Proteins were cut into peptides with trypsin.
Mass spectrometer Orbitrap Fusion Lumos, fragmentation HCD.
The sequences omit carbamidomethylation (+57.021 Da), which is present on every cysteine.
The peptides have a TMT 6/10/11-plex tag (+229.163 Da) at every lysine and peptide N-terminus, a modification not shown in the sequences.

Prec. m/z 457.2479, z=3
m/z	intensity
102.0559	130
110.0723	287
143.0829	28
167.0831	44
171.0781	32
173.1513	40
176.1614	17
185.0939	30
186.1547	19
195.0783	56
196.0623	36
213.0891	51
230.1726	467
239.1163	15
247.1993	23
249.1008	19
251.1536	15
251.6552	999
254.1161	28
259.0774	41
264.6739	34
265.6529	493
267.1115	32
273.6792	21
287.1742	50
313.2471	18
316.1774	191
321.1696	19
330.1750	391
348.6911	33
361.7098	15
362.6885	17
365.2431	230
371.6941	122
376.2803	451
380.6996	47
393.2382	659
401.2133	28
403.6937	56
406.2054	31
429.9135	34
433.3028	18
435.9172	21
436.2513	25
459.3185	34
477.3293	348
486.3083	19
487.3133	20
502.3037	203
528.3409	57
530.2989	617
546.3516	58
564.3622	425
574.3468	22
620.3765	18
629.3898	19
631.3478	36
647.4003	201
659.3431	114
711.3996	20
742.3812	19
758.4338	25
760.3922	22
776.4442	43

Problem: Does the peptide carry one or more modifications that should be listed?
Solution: Yes, it carries oxidation on M4.

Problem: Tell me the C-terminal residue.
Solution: Lysine, written K.

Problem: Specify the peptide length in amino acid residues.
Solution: Number of residues: 7.

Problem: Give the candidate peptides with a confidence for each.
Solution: {"YHEM(ox)STK": "99%"}

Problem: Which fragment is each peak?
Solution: 376.2803 = y1, 477.3293 = y2, 564.3622 = y3, 711.3996 = y4, 393.2382 = b1, 530.2989 = b2, 265.6529 = b2^2+, 659.3431 = b3, 330.1750 = b3^2+, 403.6937 = b4^2+, 459.3185 = y2-H2O, 546.3516 = y3-H2O, 273.6792 = y3-H2O^2+, 647.4003 = y4-CH4SO, 776.4442 = y5-CH4SO, 321.1696 = b3-H2O^2+, 742.3812 = b4-CH4SO, 365.2431 = a1, 502.3037 = a2, 631.3478 = a3, 435.9172 = parent-CH4SO^3+, 239.1163 = internal HE-CO, 249.1008 = internal HE-H2O, 267.1115 = internal HE, 102.0559 = immonium E, 110.0723 = immonium H, 230.1726 = tag ion, 436.2513 = parent-CH4SO^3+ isotope

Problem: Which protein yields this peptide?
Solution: Glycolate oxidase iron-sulfur subunit (Dhaf_4384, B8FVI7), residues 354 to 360.